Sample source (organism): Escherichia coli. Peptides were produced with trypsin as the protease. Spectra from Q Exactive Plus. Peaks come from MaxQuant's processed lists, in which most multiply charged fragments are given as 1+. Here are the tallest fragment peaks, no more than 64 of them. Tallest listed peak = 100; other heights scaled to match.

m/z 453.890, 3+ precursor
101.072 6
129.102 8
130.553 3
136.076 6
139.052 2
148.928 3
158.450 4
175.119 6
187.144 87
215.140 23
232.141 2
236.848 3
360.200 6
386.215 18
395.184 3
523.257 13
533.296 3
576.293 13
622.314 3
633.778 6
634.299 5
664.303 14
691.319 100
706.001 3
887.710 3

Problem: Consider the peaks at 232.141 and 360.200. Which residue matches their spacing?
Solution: That is a gap of 128.059, so it matches glutamine (Q) (residue mass 128.059).

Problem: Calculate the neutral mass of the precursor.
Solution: 1358.648 Da [(m/z − 1.00728) × 3].

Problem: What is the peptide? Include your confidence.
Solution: AWHAGVSQYQGR
Probability: 99%
Alternatives: none

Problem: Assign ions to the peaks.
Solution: y1 = 175.119; y2 = 232.141; y3 = 360.200; b3 = 395.184; b6 = 622.314; y5-NH3 = 634.299; Q immonium = 101.072; Y immonium = 136.076

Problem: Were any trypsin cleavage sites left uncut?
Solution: No missed sites.